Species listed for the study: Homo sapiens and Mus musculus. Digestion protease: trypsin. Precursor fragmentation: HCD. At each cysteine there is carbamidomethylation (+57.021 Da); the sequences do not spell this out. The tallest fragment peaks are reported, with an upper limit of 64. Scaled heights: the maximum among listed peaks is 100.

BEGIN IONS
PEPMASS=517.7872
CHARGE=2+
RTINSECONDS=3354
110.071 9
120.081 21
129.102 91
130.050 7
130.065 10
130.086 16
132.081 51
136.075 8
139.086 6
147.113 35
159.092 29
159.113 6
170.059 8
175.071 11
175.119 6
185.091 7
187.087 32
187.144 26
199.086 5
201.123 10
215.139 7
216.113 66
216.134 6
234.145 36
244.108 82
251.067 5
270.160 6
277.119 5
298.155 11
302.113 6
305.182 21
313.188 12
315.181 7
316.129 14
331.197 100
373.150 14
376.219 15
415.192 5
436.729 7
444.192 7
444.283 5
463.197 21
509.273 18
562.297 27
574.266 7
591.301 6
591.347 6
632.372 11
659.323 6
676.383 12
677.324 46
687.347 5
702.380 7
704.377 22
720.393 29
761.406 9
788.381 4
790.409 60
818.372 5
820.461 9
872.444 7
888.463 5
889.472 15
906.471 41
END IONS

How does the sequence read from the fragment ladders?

At charge 2+, a precursor m/z of 517.7872 gives a neutral mass of 1033.560 Da.

For the y series, read from the C-terminus and start from water plus a proton (19.018):
y1 147.113: +128.095 = K
y2 234.145: +87.032 = S
y3 331.197: +97.052 = P
y4 444.283: +113.086 = L/I
y5 591.347: +147.064 = F
y6 720.393: +129.046 = E
y7 906.471: +186.078 = W
Mass difference, last y ion to MH+: 128.10 = K

b series, reading in from the N-terminus, initial value a proton (1.007):
b2 315.181: +314.174 = possibly K + W (order not shown)
b? 704.377: +389.196 = residues not identified by this step
b? 888.463: +184.086 = possibly P + S (order not shown)
From the final b ion to the full peptide (MH+, water subtracted): 128.09 = K

Peptide: KWEFIPSK | calculated mass: 1033.560 Da. The masses do not tell L from I, so that choice is not read from the ladders.

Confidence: high, 99%
Ions assigned: 120.081 is imm F, 129.102 is y1-H2O+, 130.086 is y1-NH3+, 147.113 is y1+, 159.092 is imm W, 216.134 is y2-H2O+, 234.145 is y2+, 298.155 is b2-NH3+, 313.188 is y3-H2O+, 315.181 is b2+, 331.197 is y3+, 444.283 is y4+, 463.197 is int WEF, 509.273 is p-NH3++, 574.266 is b4-NH3+, 591.347 is y5+, 676.383 is a5+, 687.347 is b5-NH3+, 702.380 is y6-H2O+, 704.377 is b5+, 720.393 is y6+, 888.463 is b7+, 906.471 is y7+